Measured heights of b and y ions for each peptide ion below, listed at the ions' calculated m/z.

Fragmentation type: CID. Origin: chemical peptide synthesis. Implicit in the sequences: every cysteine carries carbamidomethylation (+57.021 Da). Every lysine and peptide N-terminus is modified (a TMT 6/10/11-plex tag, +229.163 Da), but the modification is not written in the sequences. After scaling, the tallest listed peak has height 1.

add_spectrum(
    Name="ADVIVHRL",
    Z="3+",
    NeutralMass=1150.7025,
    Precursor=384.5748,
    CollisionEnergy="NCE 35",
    mass=[213.1346, 262.6688, 288.2030, 301.2073, 319.2108, 368.7451, 416.2343, 425.2619, 426.2585, 432.7607, 510.8112, 515.3027, 524.3303, 628.3867, 637.4144, 727.4551],
    rel_int=[0.18, 0.44, 0.07, 0.01, 0.16, 0.37, 0.37, 0.77, 0.16, 0.05, 0.02, 0.96, 1.00, 0.56, 0.04, 0.06],
    ann=["y3 2+", "y4 2+", "y2", "b1", "y5 2+", "y6 2+", "b2", "y3", "y7 2+", "b6 2+", "b7 2+", "b3", "y4", "b4", "y5", "b5"]
)

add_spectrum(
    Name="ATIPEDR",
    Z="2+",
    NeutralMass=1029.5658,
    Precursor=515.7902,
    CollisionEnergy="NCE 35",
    mass=[175.1190, 290.1459, 301.2073, 365.6901, 402.2550, 419.1885, 612.3918, 629.3253, 730.3730, 741.4344, 856.4614],
    rel_int=[0.35, 0.75, 0.07, 0.02, 0.30, 0.03, 0.01, 0.04, 0.11, 1.00, 0.47],
    ann=["y1", "y2", "b1", "y6 2+", "b2", "y3", "b4", "y5", "y6", "b5", "b6"]
)

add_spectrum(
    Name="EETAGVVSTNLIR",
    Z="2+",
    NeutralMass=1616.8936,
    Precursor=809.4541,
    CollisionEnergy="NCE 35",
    mass=[288.2030, 352.2085, 359.2128, 401.2871, 401.7427, 451.2769, 479.7876, 488.2554, 515.3300, 589.3031, 616.3777, 630.3513, 660.3402, 703.4097, 717.3616, 802.4781, 816.4301, 901.5466, 915.4985, 958.5680, 1002.5305, 1029.6051, 1103.5781, 1130.6528, 1217.6211, 1259.6954, 1330.7052, 1443.7892],
    rel_int=[0.03, 0.01, 0.42, 0.07, 0.08, 0.01, 0.03, 0.71, 0.17, 0.46, 0.21, 0.05, 0.55, 0.47, 1.00, 0.38, 0.92, 0.21, 0.86, 0.84, 0.24, 0.65, 0.03, 0.90, 0.25, 0.55, 0.32, 0.41],
    ann=["y2", "y6 2+", "b1", "y3", "y7 2+", "y8 2+", "y9 2+", "b2", "y4", "b3", "y5", "y12 2+", "b4", "y6", "b5", "y7", "b6", "y8", "b7", "y9", "b8", "y10", "b9", "y11", "b10", "y12", "b11", "b12"]
)

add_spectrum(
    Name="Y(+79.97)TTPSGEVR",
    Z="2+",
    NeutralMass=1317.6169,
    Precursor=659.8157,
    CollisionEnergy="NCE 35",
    mass=[230.6293, 274.1874, 403.2299, 460.2514, 473.1999, 547.2834, 574.2476, 644.3362, 675.2952, 745.3839, 772.3480, 846.4316, 859.3800, 916.4015, 1045.4441, 1144.5125],
    rel_int=[0.05, 0.76, 0.04, 0.11, 0.16, 0.06, 0.10, 0.43, 0.15, 0.10, 0.02, 0.16, 0.09, 0.05, 1.00, 0.28],
    ann=["y4 2+", "y2", "y3", "y4", "b1", "y5", "b2", "y6", "b3", "y7", "b4", "y8", "b5", "b6", "b7", "b8"]
)

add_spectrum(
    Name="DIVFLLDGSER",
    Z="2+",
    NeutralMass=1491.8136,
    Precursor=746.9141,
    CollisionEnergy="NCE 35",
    mass=[345.1971, 448.2150, 458.2812, 557.3496, 563.2420, 676.3260, 704.4180, 789.4101, 817.5021, 930.5862, 936.4785, 1035.5470, 1045.6132, 1102.6345, 1148.6310, 1189.6666, 1318.7092],
    rel_int=[0.23, 0.90, 0.18, 0.26, 0.05, 0.10, 0.26, 0.11, 0.29, 0.17, 0.24, 0.22, 1.00, 0.03, 0.18, 0.03, 0.07],
    ann=["b1", "y4", "b2", "b3", "y5", "y6", "b4", "y7", "b5", "b6", "y8", "y9", "b7", "b8", "y10", "b9", "b10"]
)

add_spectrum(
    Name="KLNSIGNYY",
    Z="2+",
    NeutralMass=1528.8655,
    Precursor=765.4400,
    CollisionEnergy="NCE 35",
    mass=[345.1445, 451.2972, 507.8392, 516.2089, 536.3500, 587.4281, 593.3714, 629.2930, 674.9031, 700.5121, 716.3250, 814.5551, 830.3679, 901.5871, 943.4520, 1014.6712, 1071.6926, 1185.7356],
    rel_int=[0.04, 0.20, 0.30, 0.01, 0.15, 0.12, 1.00, 0.01, 0.85, 0.08, 0.03, 0.10, 0.01, 0.08, 0.02, 0.12, 0.06, 0.07],
    ann=["y2", "b4 2+", "b5 2+", "y4", "b6 2+", "b1", "b7 2+", "y5", "b8 2+", "b2", "y6", "b3", "y7", "b4", "y8", "b5", "b6", "b7"]
)

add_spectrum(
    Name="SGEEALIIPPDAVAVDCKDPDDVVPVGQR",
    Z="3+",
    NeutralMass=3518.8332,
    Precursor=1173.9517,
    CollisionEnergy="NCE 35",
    mass=[328.1979, 374.2237, 377.7321, 503.2663, 541.2855, 556.3202, 632.3089, 655.3886, 703.3460, 754.4570, 816.4301, 857.4432, 869.4839, 914.9567, 929.5141, 964.4909, 984.5109, 1000.0095, 1042.5981, 1049.5437, 1081.5636, 1085.0623, 1142.5757, 1162.6322, 1191.1021, 1196.5906, 1220.1458, 1239.6284, 1296.1705, 1326.1855, 1351.7307, 1352.7125, 1383.6991, 1409.2545, 1422.7678, 1433.2333, 1444.7731, 1482.7675, 1509.2944, 1521.8362, 1553.8485, 1573.8157, 1580.8280, 1592.8733, 1602.3264, 1609.3387, 1713.8792, 1806.9686, 1999.0116],
    rel_int=[0.01, 0.01, 0.01, 0.06, 0.01, 0.21, 0.13, 0.07, 0.17, 0.31, 0.36, 0.34, 0.31, 0.04, 0.73, 0.04, 0.02, 0.04, 1.00, 0.05, 0.77, 0.36, 0.20, 0.02, 0.02, 0.05, 0.63, 0.87, 0.35, 0.18, 0.04, 0.24, 0.17, 0.07, 0.07, 0.07, 0.12, 0.07, 0.05, 0.02, 0.01, 0.03, 0.04, 0.03, 0.07, 0.08, 0.08, 0.09, 0.01],
    ann=["y6 2+", "b2", "y7 2+", "b3", "y10 2+", "y5", "b4", "y6", "b5", "y7", "b6", "y13 2+", "y8", "y14 2+", "b7", "y15 2+", "y9", "y16 2+", "b8", "y17 2+", "y10", "y18 2+", "y19 2+", "b18 2+", "y20 2+", "y11", "b19 2+", "y21 2+", "y22 2+", "b21 2+", "b11", "y23 2+", "b22 2+", "y24 2+", "b12", "b23 2+", "y25 2+", "b24 2+", "y26 2+", "b13", "y12", "y27 2+", "b26 2+", "b14", "y28 2+", "b27 2+", "y13", "b16", "y16"]
)

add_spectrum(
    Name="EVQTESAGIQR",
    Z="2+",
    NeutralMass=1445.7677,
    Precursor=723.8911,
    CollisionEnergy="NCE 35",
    mass=[303.1775, 359.2128, 416.2616, 431.2249, 458.2812, 473.2831, 544.3202, 586.3398, 631.3522, 687.3875, 760.3948, 816.4301, 861.4424, 903.4621, 974.4992, 989.5010, 1031.5206, 1088.5695, 1144.6047, 1272.6633],
    rel_int=[0.05, 0.73, 0.02, 0.02, 0.48, 0.13, 0.14, 0.51, 1.00, 0.24, 0.22, 0.81, 0.55, 0.29, 0.26, 0.55, 0.62, 0.91, 0.42, 0.33],
    ann=["y2", "b1", "y3", "y8 2+", "b2", "y4", "y5", "b3", "y6", "b4", "y7", "b5", "y8", "b6", "b7", "y9", "b8", "y10", "b9", "b10"]
)

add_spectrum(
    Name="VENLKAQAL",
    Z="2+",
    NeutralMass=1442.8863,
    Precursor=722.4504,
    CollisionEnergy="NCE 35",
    mass=[329.2386, 458.2812, 521.8367, 557.3552, 558.3347, 572.3242, 621.3845, 656.9031, 685.4082, 759.4926, 872.5767, 986.6196, 1042.6661, 1113.7032, 1115.6622],
    rel_int=[0.08, 0.12, 0.28, 0.18, 0.06, 0.06, 1.00, 0.50, 0.06, 0.10, 0.04, 0.14, 0.03, 0.03, 0.16],
    ann=["b1", "b2", "b5 2+", "b6 2+", "y8 2+", "b3", "b7 2+", "b8 2+", "b4", "y5", "y6", "y7", "b5", "b6", "y8"]
)

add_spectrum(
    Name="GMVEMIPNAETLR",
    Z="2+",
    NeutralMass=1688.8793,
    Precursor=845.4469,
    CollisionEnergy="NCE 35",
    mass=[287.1917, 288.2030, 389.2507, 418.2321, 457.2587, 517.3006, 518.2933, 587.3002, 589.3304, 646.3431, 703.3734, 777.3837, 800.4261, 890.4677, 913.5101, 987.5204, 1044.5507, 1101.5634, 1172.6005, 1173.5933, 1272.6616, 1301.6431, 1402.6908, 1403.7021, 1515.7749],
    rel_int=[0.09, 0.02, 0.12, 0.24, 0.02, 0.20, 0.05, 0.01, 0.04, 0.56, 0.03, 0.76, 0.93, 1.00, 0.23, 0.01, 0.35, 0.05, 0.05, 0.34, 0.23, 0.12, 0.05, 0.08, 0.07],
    ann=["b1", "y2", "y3", "b2", "y8 2+", "b3", "y4", "y10 2+", "y5", "b4", "y6", "b5", "y7", "b6", "y8", "b7", "y9", "b8", "b9", "y10", "y11", "b10", "b11", "y12", "b12"]
)